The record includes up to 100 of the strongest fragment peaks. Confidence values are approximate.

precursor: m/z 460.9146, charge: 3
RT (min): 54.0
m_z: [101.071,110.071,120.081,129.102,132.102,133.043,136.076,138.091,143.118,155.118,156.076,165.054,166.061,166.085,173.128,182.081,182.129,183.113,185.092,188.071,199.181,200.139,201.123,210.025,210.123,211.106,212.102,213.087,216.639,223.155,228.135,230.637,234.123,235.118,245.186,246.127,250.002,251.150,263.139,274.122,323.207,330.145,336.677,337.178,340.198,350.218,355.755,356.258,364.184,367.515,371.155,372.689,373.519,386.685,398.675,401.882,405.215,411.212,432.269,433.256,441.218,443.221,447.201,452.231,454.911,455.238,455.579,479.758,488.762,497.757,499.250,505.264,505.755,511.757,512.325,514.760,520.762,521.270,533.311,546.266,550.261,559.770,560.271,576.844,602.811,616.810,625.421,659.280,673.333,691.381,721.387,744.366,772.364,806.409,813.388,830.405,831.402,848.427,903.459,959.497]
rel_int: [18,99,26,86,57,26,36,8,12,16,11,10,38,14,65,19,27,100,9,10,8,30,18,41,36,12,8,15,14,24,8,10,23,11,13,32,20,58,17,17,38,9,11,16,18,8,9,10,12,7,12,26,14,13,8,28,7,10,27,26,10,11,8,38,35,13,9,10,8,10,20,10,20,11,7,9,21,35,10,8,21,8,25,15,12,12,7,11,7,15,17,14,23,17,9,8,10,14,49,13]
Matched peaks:
132.102 → y1+ +L
245.186 → y2+ +L
405.215 → y3+ +C[Carbamidomethyl]
533.311 → y4+ +K
691.381 → y6+ +GT
806.409 → y7+ +D
903.459 → y8+ +P
452.231 → y8++
520.762 → y9++ +H
228.135 → b2+ +QV
848.427 → b8+
488.762 → b9++ +K
511.757 → y9-H2O++
210.123 → b2-H2O+
211.106 → b2-NH3+
323.207 → b3-H2O+
230.637 → b4-H2O++
673.333 → b6-NH3+
336.677 → b6-H2O++
830.405 → b8-H2O+
831.402 → b8-NH3+
959.497 → b9-NH3+
479.758 → b9-H2O++
559.770 → b10-H2O++
560.271 → b10-NH3++
616.810 → b11-NH3++
101.071 → a1+
200.139 → a2+
454.911 → p-H2O+++
455.238 → p-NH3+++
350.218 → int. VIH
371.155 → int. PDGT
447.201 → int. GTKC[Carbamidomethyl]
499.250 → int. PDGTK
659.280 → int. PDGTKC[Carbamidomethyl]
110.071 → Imm-H
133.043 → Imm-C(cam)
Candidate: QVIHPDGTKC[Carbamidomethyl]LL
Match confidence: confident
Formula: C60H101N17O18S
Precursor error: -0.8 ppm
Cleavages seen: 9 of 11
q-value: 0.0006
Taxon: Homo sapiens
Peptide ends: one end was not made by the enzyme
Order not fixed by the main ion series: Q1-V2, G7-T8

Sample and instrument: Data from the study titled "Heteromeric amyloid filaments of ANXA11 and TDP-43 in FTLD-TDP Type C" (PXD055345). Derived from Homo sapiens. Conditions of this sample: material: prefrontal cortex, sarkosyl-insoluble filament extract; clinical group: FTLD-TDP type C; extract: sarkosyl-insoluble, chymotrypsin digest; fraction: 3. Digestion of the proteins employed chymotrypsin. MS/MS on Q Exactive Plus, fragmentation by HCD.